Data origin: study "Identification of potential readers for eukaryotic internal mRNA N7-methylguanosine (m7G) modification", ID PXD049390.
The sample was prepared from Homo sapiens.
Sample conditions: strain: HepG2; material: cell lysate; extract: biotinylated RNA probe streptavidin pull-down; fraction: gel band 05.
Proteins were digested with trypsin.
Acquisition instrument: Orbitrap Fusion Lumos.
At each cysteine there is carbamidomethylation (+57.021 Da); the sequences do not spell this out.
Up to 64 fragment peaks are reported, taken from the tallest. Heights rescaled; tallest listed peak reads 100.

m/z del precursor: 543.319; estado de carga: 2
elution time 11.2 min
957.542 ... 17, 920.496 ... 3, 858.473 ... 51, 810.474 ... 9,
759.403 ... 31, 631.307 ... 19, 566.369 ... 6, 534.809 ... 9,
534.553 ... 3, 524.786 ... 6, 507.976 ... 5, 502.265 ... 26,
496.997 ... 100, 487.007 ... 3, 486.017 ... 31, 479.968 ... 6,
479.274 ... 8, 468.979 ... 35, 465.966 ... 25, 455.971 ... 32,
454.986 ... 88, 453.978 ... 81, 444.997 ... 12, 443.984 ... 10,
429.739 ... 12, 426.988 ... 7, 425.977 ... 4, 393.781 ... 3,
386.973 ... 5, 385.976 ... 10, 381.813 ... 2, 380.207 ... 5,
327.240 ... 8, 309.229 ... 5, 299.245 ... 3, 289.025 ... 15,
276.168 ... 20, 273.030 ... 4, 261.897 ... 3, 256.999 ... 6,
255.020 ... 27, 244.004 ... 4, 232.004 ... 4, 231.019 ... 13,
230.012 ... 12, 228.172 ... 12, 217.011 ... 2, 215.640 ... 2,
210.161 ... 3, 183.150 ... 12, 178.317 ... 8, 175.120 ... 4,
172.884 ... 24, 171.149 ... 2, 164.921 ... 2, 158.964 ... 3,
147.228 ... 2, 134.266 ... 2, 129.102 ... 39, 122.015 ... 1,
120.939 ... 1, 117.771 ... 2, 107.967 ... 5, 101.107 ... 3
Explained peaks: 175.120 [y1 +R], 276.168 [y2 +T], 502.265 [y4 +PE], 631.307 [y5 +E], 759.403 [y6 +K], 380.207 [y6^2], 858.473 [y7 +V], 429.739 [y7^2], 957.542 [y8 +V], 479.274 [y8^2], 228.172 [b2 +KV], 327.240 [b3 +V], 810.474 [b7], 210.161 [b2-H2O], 309.229 [b3-H2O], 566.369 [b5-H2O], 101.107 [a1], 299.245 [a3], 534.809 [precursor-NH3^2]
Best hit: KVVKEPETR
Match confidence: 99%
Calculated monoisotopic mass: 1084.6241 Da | Bond coverage: 7 of 8 | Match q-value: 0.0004